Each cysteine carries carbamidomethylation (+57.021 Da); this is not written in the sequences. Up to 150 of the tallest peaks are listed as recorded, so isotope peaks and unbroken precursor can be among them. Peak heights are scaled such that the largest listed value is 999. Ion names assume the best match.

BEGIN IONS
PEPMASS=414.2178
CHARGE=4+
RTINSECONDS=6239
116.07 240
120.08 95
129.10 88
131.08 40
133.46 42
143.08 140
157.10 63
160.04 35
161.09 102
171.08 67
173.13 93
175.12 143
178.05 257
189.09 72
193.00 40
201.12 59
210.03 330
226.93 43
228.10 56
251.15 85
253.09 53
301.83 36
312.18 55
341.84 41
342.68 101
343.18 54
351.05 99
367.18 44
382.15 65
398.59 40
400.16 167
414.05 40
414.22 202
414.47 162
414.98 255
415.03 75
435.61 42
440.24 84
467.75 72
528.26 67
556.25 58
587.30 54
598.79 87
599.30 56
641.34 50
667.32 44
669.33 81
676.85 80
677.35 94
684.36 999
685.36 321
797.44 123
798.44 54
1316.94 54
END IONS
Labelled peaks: 120.08 -> Imm-F | 129.10 -> internal-GV-28 | 157.10 -> internal-GV | 161.09 -> internal-ST-28 | 171.08 -> internal-ST-18 | 173.13 -> a2 | 175.12 -> y1 | 189.09 -> internal-ST | 201.12 -> b2 | 251.15 -> internal-HL | 253.09 -> internal-DH | 312.18 -> y2 | 342.68 -> y5^2 | 343.18 -> y5^2 isotope | 400.16 -> internal-FDH | 414.22 -> parent^4 | 414.47 -> parent^4 isotope | 440.24 -> y3 | 467.75 -> y7^2 | 587.30 -> y4 | 598.79 -> y9^2 | 599.30 -> y9^2 isotope | 667.32 -> y5-17 | 676.85 -> y11^2 | 677.35 -> y11^2 isotope | 684.36 -> y5 | 685.36 -> y5 isotope | 797.44 -> y6 | 798.44 -> y6 isotope
Shortlist:
1) ISTGVFDHLPFQHR [99%]
Modifications: none
Matched intensity: 62%
Cleavage: one end was not made by the enzyme
Residues whose order the peaks leave open: I1-S2, G4-V5, F6-D7

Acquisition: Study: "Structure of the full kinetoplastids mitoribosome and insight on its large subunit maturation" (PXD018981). The study covers Leishmania tarentolae and Trypanosoma cruzi cruzi. Enzyme used for proteolysis: trypsin. The instrument was Q Exactive.